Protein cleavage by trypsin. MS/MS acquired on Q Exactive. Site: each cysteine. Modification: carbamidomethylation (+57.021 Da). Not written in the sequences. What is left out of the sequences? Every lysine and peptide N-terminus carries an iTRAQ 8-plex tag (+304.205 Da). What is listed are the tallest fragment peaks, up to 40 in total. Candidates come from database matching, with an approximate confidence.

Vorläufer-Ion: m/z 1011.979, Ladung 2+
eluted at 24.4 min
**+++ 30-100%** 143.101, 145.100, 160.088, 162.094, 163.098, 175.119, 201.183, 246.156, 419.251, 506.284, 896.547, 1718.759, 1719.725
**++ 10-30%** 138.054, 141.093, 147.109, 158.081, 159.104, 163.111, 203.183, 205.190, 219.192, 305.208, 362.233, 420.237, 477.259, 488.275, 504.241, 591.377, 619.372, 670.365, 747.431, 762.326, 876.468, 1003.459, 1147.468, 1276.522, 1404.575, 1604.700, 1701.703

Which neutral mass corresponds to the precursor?
First m/z − 1.00728, then × 2: 2021.943 Da.

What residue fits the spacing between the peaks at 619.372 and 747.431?
With a residue mass of 128.059, glutamine (Q) matches the gap of 128.059.

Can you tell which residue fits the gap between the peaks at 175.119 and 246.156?
A difference of 71.037 is observed; it matches alanine (A), residue mass 71.037.

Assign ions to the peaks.
175.119: y1 +R | 246.156: y2 +A | 504.241: y4 +EE | 762.326: y6 +EE | 1147.468: y9 +QQE | 1276.522: y10 +E | 1404.575: y11 +Q | 1604.700: y13 +SL | 419.251: b1 +N | 506.284: b2 +S | 619.372: b3 +L | 747.431: b4 +Q | 876.468: b5 +E | 488.275: b2-H2O | 591.377: a3 | 1003.459: precursor-NH3++

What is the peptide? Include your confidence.
NSLQEQQEEEEEAR, probability 0.99